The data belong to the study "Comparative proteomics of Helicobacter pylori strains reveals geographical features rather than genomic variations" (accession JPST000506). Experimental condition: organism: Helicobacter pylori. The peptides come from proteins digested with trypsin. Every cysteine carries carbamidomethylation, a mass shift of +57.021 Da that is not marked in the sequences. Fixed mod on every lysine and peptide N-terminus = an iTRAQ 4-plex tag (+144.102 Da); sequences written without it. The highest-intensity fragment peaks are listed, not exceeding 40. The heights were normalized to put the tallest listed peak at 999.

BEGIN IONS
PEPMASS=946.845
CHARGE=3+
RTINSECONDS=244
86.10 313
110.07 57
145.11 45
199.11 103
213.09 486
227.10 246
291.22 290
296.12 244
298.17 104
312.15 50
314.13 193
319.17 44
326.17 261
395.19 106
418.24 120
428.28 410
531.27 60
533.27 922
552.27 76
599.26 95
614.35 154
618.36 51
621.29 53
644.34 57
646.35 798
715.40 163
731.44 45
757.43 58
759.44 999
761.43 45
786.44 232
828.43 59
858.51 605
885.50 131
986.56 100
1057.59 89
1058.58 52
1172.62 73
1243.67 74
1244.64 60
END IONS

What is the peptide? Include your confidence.
  SSVDILVPDLPESVADATVATWHK (almost certain, 99%)

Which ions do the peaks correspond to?
86.10  immonium L/I
110.07  immonium H
199.11  PE-28 internal
213.09  PD internal
227.10  PE internal
291.22  y1
296.12  PES-18 internal
312.15  VPD internal
314.13  PES internal
319.17  b2
326.17  PDL internal
418.24  b3
428.28  y2
533.27  b4
552.27  PDLPE internal
614.35  y3
618.36  a5
646.35  b5
715.40  y4
759.44  b6
786.44  y5
828.43  y14^2
858.51  b7
885.50  y6
986.56  y7
1057.59  y8
1172.62  y9
1243.67  y10

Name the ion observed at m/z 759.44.
The ion b6 gives the peak at m/z 759.44; it corresponds to the first 6 residues (SSVDIL), charge 1+.

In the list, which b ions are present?
b2, b3, b4, b5, b6 and b7.

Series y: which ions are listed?
y1, y2, y3, y4, y5, y6, y7, y8, y9, y10 and y14.

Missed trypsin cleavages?
No, none.